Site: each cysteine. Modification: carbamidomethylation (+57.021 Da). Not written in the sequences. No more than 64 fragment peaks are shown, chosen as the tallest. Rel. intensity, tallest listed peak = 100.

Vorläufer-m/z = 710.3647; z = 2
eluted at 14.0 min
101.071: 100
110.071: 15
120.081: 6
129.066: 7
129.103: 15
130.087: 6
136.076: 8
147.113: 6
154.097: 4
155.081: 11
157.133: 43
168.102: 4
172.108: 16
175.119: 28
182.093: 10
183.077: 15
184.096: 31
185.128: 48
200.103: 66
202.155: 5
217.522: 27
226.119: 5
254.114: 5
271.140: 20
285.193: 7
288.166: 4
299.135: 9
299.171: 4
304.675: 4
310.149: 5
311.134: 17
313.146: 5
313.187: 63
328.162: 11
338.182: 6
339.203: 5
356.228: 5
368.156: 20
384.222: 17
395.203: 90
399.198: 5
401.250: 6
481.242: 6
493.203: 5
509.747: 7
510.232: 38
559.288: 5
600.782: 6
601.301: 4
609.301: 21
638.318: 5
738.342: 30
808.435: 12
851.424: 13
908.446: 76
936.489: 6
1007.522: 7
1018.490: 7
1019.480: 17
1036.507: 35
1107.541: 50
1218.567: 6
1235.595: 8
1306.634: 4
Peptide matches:
1. IAQAQGLK[+100.0160]DGYR (prob. 0.99)
Calculated monoisotopic mass: 1418.7154 Da
Order not shown by the fragments: none
Fragment assignments:
m/z 175.119: y1
m/z 338.182: y2
m/z 395.203: y3
m/z 510.232: y4
m/z 738.342: y5
m/z 851.424: y6
m/z 908.446: y7
m/z 1036.507: y8
m/z 1107.541: y9
m/z 1235.595: y10
m/z 1306.634: y11
m/z 185.128: b2
m/z 313.187: b3
m/z 384.222: b4
m/z 493.203: y4-NH3
m/z 1018.490: y8-H2O
m/z 1019.480: y8-NH3
m/z 509.747: y8-H2O(2+)
m/z 1218.567: y10-NH3
m/z 609.301: y10-H2O(2+)
m/z 1007.522: b9-H2O
m/z 157.133: a2
m/z 285.193: a3
m/z 356.228: a4
m/z 172.108: internal-AQ-CO
m/z 200.103: internal-AQ
m/z 271.140: internal-AQA
m/z 299.171: internal-QGL
m/z 328.162: internal-QAQ
m/z 399.198: internal-AQAQ
m/z 101.071: immonium Q
m/z 136.076: immonium Y

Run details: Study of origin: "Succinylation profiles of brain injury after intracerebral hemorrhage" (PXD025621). Sample source (organism): Mus musculus. Sample details: strain: C57BL/6; material: brain tissue; treatment: sham (saline injection); time: 3 days after surgery; extract: succinyllysine-enriched peptides. The proteins underwent trypsin digestion. Run on Q Exactive HF, fragmented with HCD.